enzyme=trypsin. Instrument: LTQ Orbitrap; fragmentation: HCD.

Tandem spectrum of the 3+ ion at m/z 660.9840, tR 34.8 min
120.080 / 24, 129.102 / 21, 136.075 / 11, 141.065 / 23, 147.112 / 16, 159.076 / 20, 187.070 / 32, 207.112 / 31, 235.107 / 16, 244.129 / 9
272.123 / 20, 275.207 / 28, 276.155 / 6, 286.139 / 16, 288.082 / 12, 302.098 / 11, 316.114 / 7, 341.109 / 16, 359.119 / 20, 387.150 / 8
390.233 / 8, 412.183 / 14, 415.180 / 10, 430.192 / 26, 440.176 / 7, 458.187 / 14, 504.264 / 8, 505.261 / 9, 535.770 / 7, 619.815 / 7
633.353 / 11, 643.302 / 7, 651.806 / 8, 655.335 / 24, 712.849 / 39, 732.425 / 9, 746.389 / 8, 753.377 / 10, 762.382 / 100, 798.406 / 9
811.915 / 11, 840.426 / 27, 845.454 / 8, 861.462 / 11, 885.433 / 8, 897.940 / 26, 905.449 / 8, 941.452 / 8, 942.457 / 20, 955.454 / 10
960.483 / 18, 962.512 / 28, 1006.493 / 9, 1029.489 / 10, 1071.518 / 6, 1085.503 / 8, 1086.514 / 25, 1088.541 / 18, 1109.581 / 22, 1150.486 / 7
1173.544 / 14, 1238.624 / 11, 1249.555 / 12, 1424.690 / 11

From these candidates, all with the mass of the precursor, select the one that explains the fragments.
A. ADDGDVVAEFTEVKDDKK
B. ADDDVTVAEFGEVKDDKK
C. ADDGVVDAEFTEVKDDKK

C

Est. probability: 99%
Ion assignments:
* 120.08 = immonium F
* 129.10 = y(1)-H2O
* 147.11 = y(1)
* 159.08 = a(2)
* 187.07 = b(2)
* 244.13 = y(4)-H2O^2
* 272.12 = int(DGV)
* 275.21 = y(2)
* 286.14 = int(VDA)
* 288.08 = int(DDG)
* 302.10 = b(3)
* 316.11 = int(DAE)
* 341.11 = b(4)-H2O
* 359.12 = b(4)
* 387.15 = int(DDGV)
* 390.23 = y(3)
* 415.18 = int(VDAE)
* 430.19 = a(5)
* 440.18 = b(5)-H2O
* 458.19 = b(5)
* 505.26 = y(4)
* 619.82 = y(10)^2
* 633.35 = y(5)
* 655.34 = y(11)^2
* 712.85 = y(12)^2
* 732.43 = y(6)
* 753.38 = y(13)-H2O^2
* 762.38 = y(13)^2
* 811.92 = y(14)^2
* 840.43 = y(15)^2
* 861.46 = y(7)
* 897.94 = y(16)^2
* 955.45 = y(17)^2
* 962.51 = y(8)
* 1109.58 = y(9)
* 1238.62 = y(10)
* 1424.69 = y(12)